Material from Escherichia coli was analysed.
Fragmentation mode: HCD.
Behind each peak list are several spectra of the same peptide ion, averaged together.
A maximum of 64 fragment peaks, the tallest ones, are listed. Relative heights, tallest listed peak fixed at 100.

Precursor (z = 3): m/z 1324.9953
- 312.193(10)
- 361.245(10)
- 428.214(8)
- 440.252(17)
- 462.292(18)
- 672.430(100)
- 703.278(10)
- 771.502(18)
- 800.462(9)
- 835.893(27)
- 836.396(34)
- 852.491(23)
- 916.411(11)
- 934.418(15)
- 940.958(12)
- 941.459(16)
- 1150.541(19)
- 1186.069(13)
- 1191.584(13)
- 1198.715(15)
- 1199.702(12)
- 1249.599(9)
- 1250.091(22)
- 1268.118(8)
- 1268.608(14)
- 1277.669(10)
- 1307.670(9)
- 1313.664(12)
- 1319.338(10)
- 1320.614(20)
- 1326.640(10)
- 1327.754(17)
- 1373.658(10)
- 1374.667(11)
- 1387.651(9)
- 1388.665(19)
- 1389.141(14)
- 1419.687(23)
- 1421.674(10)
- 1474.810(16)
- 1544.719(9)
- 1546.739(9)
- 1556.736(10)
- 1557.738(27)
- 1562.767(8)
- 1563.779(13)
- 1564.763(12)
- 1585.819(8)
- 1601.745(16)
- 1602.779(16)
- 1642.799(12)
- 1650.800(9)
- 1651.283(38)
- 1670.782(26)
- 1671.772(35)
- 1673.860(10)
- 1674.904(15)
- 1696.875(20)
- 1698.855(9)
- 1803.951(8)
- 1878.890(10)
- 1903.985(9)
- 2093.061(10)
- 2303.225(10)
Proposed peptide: ATTEPDGSRYIEVHN(deam)PLSTTEAQFEGQEIVPITLTK 90%
Monoisotopic mass: 3971.9640 Da | Explained intensity: 52% | Backbone bonds with an ion: 16 of 35 | Protein: Probable L,D-transpeptidase YbiS (ybiS, P0AAX8) | Order taken from the database: A1-I11, P16-L17, S18-T19, T20-E21, G26-I29, P31-I32, L34-K36
What each peak is: int PIT (312.193); y3 (361.245); int GQEI (428.214); y4 (462.292); y6 (672.430); y7 (771.502); b15++ (836.396); b17++ (941.459); b21++ (1150.541); b22++ (1186.069); b11 (1191.584); y11 (1198.715); y11 13C (1199.702); b23++ (1250.091); y23++ (1277.669); parent-NH3+++ (1319.338); b12 (1320.614); y12 (1327.754); b13 (1419.687); y13 (1474.810); b14 (1556.736); b29++ (1601.745); b30-NH3++ (1642.799); b30++ (1651.283); b15 (1671.772); y17 (1903.985)